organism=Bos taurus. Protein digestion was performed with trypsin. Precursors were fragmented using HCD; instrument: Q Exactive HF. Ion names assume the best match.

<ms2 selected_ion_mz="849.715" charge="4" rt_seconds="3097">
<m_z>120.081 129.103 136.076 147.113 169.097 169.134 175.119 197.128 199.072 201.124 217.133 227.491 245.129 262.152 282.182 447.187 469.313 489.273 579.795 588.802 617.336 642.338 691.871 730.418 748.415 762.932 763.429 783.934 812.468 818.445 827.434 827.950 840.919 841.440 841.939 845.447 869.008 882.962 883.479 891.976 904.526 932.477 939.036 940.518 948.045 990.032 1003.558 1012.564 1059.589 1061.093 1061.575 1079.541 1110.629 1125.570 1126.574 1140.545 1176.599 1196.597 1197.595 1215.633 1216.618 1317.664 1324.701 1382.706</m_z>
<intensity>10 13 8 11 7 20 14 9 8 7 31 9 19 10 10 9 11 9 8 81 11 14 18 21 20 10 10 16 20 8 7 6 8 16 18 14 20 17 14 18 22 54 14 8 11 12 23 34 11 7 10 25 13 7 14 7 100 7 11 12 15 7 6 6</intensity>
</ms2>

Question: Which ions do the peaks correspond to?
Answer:
y1+ +R 175.119
y2+ +S 262.152
y4+ +QV 489.273
y5+ +Q 617.336
y6+ +L 730.418
y7+ +D 845.447
y8+ +S 932.477
y9+ +F 1079.541
y10+ +P 1176.599
y10++ 588.802
b14++ 762.932
b15++ +V 812.468
b16++ +L 869.008
b17++ +A 904.526
b18++ +S 948.045
b19++ +E 1012.564
b20++ +P 1061.093
b21++ +V 1110.629
y2-NH3+ 245.129
y7-H2O+ 827.434
y10-H2O++ 579.795
y22-NH3++ 1216.618
b18-H2O++ 939.036
b19-H2O++ 1003.558
b25-H2O++ 1324.701
internal PV-CO 169.134
internal PV 197.128
internal SL 201.124
internal PFSD 447.187
F immonium 120.081
b14++ isotope 763.429

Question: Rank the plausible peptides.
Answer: KLPPLPSLTSQPHQVLASEPVPFSDLQQVSR
Match probability: 99%